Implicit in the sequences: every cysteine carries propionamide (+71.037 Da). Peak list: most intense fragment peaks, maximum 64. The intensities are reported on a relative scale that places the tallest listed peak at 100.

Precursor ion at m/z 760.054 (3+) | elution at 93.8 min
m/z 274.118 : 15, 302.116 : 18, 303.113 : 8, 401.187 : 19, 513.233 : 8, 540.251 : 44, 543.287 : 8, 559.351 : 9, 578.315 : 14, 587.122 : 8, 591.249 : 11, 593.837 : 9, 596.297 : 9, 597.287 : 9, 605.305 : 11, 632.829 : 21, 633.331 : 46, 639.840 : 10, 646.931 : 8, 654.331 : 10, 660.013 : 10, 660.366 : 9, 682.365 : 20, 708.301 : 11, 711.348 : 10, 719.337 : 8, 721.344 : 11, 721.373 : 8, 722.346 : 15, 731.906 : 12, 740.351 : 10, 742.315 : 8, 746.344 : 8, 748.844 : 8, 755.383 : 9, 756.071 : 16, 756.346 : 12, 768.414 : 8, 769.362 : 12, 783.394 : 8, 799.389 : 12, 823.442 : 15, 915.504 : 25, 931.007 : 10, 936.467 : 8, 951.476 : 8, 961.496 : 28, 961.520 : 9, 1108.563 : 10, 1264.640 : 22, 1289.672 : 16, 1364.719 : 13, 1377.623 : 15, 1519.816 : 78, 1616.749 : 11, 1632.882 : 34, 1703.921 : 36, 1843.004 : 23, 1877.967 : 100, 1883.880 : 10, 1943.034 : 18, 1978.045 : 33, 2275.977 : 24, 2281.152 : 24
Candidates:
1. DWVCALGVVPDHPVLLSGCR (probable, 90%)
Calculated mass: 2277.1398 Da
Explained intensity: 37%
Backbone bonds with an ion: 9 of 19
Neutral mass: 2277.140 Da
Residues whose order the peaks leave open: D1-W2, P10-H12, P13-R20
Explained peaks:
274.118,a2
302.116,b2
401.187,b3
632.829,y11^2
682.365,y12^2
731.906,y13^2
915.504,y8
1264.640,y11
1519.816,y14
1632.882,y15
1703.921,y16
1877.967,y17

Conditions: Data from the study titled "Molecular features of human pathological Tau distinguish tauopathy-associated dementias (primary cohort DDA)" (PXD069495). Species sampled: Homo sapiens. Sample conditions: material: cerebral cortex; clinical group: chronic traumatic encephalopathy; extract: sarkosyl-insoluble fraction. The digestion used trypsin. Source instrument: timsTOF Pro.